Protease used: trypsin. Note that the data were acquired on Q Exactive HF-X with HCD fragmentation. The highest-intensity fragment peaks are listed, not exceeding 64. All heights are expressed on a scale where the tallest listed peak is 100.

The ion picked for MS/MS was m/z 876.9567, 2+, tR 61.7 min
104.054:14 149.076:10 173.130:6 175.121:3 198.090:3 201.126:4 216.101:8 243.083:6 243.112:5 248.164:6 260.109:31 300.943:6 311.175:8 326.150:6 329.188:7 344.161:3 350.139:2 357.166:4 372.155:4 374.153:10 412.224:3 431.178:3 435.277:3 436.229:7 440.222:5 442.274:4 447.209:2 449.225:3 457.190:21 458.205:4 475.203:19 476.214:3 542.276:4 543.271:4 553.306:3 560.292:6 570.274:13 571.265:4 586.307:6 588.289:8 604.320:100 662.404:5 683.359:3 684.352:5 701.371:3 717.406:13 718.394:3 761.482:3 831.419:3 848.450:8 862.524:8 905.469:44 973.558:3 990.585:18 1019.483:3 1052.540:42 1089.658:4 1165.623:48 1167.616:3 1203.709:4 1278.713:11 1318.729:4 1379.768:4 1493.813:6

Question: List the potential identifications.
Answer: MQNTILFGMIPAGMTK [very high, 99%]

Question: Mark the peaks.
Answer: y2 = 248.164; y4 = 436.229; y6 = 604.320; y7 = 717.406; y10 = 1052.540; y11 = 1165.623; y12 = 1278.713; y13 = 1379.768; y14 = 1493.813; b2 = 260.109; b3 = 374.153; b4 = 475.203; b5 = 588.289; b6 = 701.371; b7 = 848.450; b8 = 905.469; y6-H2O = 586.307; b2-NH3 = 243.083; b4-H2O = 457.190; b5-H2O = 570.274; b5-NH3 = 571.265; b6-H2O = 683.359; b6-NH3 = 684.352; b7-NH3 = 831.419; b9-NH3 = 1019.483; a4 = 447.209; a5 = 560.292; int NT-H2O = 198.090; int NT = 216.101; int QN = 243.112; int NTI-H2O = 311.175; int QNT-H2O = 326.150; int NTI = 329.188; int QNT = 344.161; int PAGM = 357.166; int NTIL = 442.274; int LFGM = 449.225; immonium M = 104.054
Probably mixed in: SLSFDNVQTVNLFLR (2+, m/z 876.97): y1 = 175.121; b2 = 201.126; y3 = 435.277; y5 = 662.404; y6 = 761.482; y7 = 862.524; y8 = 990.585; y9 = 1089.658; y11 = 1318.729